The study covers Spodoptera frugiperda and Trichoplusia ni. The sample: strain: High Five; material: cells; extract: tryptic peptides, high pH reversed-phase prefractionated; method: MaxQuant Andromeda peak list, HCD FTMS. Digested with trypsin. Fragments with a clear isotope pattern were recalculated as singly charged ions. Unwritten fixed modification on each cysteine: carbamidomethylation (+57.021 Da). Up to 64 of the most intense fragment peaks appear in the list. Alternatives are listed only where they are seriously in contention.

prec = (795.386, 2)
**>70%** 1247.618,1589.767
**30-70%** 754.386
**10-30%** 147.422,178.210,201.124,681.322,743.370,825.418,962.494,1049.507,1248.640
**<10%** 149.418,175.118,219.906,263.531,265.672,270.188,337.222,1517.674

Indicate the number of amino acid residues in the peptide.
Residues: 14.

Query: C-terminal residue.
Residue: arginine (R).

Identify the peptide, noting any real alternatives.
#1 DLNPTSHAHLEAER 99%

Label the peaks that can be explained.
175.118 y1; 201.124 a2; 681.322 y12++; 754.386 y6; 825.418 y7; 962.494 y8; 1049.507 y9; 1247.618 y11; 1589.767 precursor

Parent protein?
SFRICE_000837 (SFRICE_000837, A0A2H1VKX4, Spodoptera frugiperda), residues 387 to 400 (not unique: other genes encoding it, 2).